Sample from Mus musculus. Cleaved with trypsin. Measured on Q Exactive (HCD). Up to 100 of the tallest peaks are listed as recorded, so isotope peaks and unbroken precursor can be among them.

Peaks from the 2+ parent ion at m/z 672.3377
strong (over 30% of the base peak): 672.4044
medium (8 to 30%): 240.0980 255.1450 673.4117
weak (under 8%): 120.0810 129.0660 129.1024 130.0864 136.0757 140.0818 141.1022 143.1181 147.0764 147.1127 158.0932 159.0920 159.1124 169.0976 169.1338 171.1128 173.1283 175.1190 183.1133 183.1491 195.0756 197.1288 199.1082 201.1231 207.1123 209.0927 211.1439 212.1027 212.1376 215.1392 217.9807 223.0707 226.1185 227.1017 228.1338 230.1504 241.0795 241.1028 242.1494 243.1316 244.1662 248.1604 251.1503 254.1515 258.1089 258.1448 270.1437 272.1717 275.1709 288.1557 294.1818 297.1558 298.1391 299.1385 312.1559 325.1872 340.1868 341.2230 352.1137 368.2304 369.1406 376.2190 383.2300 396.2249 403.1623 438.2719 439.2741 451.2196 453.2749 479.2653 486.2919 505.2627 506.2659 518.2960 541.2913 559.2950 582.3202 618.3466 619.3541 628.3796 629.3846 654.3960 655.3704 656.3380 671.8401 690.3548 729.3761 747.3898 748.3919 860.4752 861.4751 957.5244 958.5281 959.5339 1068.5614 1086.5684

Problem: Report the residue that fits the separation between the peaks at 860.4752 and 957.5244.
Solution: The gap amounts to 97.0492; the matching residue is proline (P) at residue mass 97.0528.

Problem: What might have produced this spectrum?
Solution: EQEPLELETGAK
Assignment confidence: 99%

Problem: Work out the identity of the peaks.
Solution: 129.1024 [y1-H2O], 130.0864 [y1-NH3], 147.1127 [y1], 201.1231 [y2-NH3], 240.0980 [b2-H2O], 241.0795 [b2-NH3], 241.1028 [b2-H2O isotope], 258.1089 [b2], 258.1448 [y3-NH3], 275.1709 [y3], 340.1868 [internal-EPL], 369.1406 [b3-H2O], 376.2190 [y4], 479.2653 [y9^2+], 505.2627 [y5], 506.2659 [y5 isotope], 618.3466 [y6], 619.3541 [y6 isotope], 729.3761 [y7-H2O], 747.3898 [y7], 748.3919 [y7 isotope], 860.4752 [y8], 861.4751 [y8 isotope], 957.5244 [y9], 958.5281 [y9 isotope], 959.5339 [y9 2nd isotope], 1068.5614 [y10-H2O], 1086.5684 [y10]

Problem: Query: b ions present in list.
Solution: b2.